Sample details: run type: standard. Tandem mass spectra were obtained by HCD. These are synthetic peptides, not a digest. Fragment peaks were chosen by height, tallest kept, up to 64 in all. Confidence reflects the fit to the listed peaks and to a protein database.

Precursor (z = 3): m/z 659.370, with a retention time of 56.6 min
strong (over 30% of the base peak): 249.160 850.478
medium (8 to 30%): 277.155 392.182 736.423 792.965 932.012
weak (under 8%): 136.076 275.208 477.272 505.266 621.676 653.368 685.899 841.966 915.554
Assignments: {"y(2)": 275.21, "y(8)": 915.55, "y(12)++": 685.90, "y(13)++": 736.42, "y(14)++": 792.97, "y(15)++": 850.48, "y(16)++": 932.01, "y(16)+++": 621.68, "b(2)": 277.16, "b(3)": 392.18, "b(4)": 505.27, "y(15)-NH3++": 841.97, "a(2)": 249.16, "a(4)": 477.27, "p-H2O+++": 653.37, "Imm-Y": 136.08}
Ranked matches: {"IYDITNVLEGIDLIEKK": "very likely"}
Molecular formula: C90H150N20O29; Theoretical neutral mass: 1975.0878 Da; Share of listed intensity explained: 100%; Bonds covered: 7 of 16; Neutral mass: 1975.088 Da